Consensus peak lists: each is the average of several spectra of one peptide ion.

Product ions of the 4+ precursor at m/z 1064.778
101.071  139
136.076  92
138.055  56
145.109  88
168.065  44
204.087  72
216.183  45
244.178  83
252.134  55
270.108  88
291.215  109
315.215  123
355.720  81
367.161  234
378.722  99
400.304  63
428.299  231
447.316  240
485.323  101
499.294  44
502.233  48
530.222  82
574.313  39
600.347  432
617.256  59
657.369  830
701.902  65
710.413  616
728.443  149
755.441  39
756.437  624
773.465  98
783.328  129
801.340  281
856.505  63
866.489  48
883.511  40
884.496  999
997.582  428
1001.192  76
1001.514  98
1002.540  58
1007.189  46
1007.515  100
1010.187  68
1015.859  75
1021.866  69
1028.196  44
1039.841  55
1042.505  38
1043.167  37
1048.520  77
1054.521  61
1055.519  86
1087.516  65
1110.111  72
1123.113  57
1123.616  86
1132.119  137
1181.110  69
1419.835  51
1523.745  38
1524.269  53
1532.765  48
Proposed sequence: (itraq4)-VALGDGVQLPPGDYSTT(ph)PGGTLFSTT(ph)PGGTRIIYDRK(itraq4), probability 0.30 / (itraq4)-VALGDGVQLPPGDYSTT(ph)PGGTLFS(ph)TTPGGTRIIYDRK(itraq4), probability 0.15 / (itraq4)-VALGDGVQLPPGDYS(ph)TTPGGTLFSTT(ph)PGGTRIIYDRK(itraq4), probability 0.10 / (itraq4)-VALGDGVQLPPGDYSTT(ph)PGGT(ph)LFSTTPGGTRIIYDRK(itraq4), probability 0.05 / other, probability 0.40
These differ only in where the modification sits.
Peak annotations (top candidate):
101.071  139 = Q immonium
136.076  92 = Y immonium
138.055  56 = ?
145.109  88 = tag ion
168.065  44 = ?
204.087  72 = ?
216.183  45 = a1
244.178  83 = b1
252.134  55 = internal-PPG
270.108  88 = internal-PGD
291.215  109 = y1
315.215  123 = b2
355.720  81 = ?
367.161  234 = internal-PPGD
378.722  99 = ?
400.304  63 = a3
428.299  231 = b3
447.316  240 = y2
485.323  101 = b4
499.294  44 = ?
502.233  48 = ?
530.222  82 = internal-PPGDY
574.313  39 = ?
600.347  432 = b5
617.256  59 = internal-PPGDYS
657.369  830 = b6
701.902  65 = y11-NH3²⁺
710.413  616 = y11²⁺
728.443  149 = a7
755.441  39 = ?
756.437  624 = b7
773.465  98 = ?
783.328  129 = ?
801.340  281 = ?
856.505  63 = a8
866.489  48 = b8-H2O
883.511  40 = ?
884.496  999 = b8
997.582  428 = b9
1001.192  76 = ?
1001.514  98 = ?
1002.540  58 = ?
1007.189  46 = ?
1007.515  100 = ?
1010.187  68 = ?
1015.859  75 = ?
1021.866  69 = ?
1028.196  44 = ?
1039.841  55 = ?
1042.505  38 = ?
1043.167  37 = ?
1048.520  77 = ?
1054.521  61 = ?
1055.519  86 = ?
1087.516  65 = ?
1110.111  72 = ?
1123.113  57 = ?
1123.616  86 = ?
1132.119  137 = y20-H3PO4²⁺
1181.110  69 = y20²⁺
1419.835  51 = ?
1523.745  38 = ?
1524.269  53 = ?
1532.765  48 = ?

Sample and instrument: This sample is of Mus musculus origin. Peptides were fragmented with HCD.